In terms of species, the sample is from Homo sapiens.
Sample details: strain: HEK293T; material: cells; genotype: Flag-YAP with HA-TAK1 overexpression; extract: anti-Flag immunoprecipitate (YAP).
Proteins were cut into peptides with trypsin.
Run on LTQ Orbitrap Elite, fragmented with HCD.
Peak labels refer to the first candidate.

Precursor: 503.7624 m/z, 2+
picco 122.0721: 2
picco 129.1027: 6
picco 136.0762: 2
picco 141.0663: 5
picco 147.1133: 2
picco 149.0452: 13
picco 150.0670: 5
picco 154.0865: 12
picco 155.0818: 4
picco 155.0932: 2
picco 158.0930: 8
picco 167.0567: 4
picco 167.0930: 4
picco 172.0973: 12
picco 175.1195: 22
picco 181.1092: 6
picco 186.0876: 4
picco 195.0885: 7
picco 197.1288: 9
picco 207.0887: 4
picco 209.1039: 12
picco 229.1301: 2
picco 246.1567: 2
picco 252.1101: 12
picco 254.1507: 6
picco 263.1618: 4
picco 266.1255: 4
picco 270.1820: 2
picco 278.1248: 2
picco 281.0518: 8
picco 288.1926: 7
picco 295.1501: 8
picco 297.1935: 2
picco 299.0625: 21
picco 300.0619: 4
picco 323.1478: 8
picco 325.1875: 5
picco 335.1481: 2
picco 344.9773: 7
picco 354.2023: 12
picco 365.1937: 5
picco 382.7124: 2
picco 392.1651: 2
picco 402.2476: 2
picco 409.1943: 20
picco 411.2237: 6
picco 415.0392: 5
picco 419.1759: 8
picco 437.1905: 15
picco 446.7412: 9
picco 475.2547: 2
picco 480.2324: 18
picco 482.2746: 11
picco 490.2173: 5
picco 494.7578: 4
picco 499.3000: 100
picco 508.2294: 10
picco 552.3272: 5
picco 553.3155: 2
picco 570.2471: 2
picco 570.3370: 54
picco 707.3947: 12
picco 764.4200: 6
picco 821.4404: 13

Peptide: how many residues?
Residue count: 12.

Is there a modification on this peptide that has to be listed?
No, there is none to report.

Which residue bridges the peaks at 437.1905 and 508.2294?
The separation is 71.0389, consistent with alanine (A) at residue mass 71.0371.

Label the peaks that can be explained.
ion	m/z
y1	175.1195
y2	246.1567
y4	402.2476
y5	499.3000
y6	570.3370
y7	707.3947
y7(2+)	354.2023
y8	764.4200
y8(2+)	382.7124
y9	821.4404
y9(2+)	411.2237
y10(2+)	446.7412
y11(2+)	475.2547
b3	186.0876
b6	437.1905
b7	508.2294
y2-NH3	229.1301
y5-NH3	482.2746
y6-NH3	553.3155
b6-H2O	419.1759
b7-H2O	490.2173
a3	158.0930
a6	409.1943
a7	480.2324
p-H2O(2+)	494.7578
internal-PG	155.0818
internal-GH-CO	167.0930
internal-HA-CO	181.1092
internal-GH	195.0885
internal-HA	209.1039
internal-GGH	252.1101
internal-PGV	254.1507
internal-GHA	266.1255
internal-AGGH	323.1478
internal-APGV	325.1875

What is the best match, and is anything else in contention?
GGAGGHAPGVAR
Estimated confidence: firm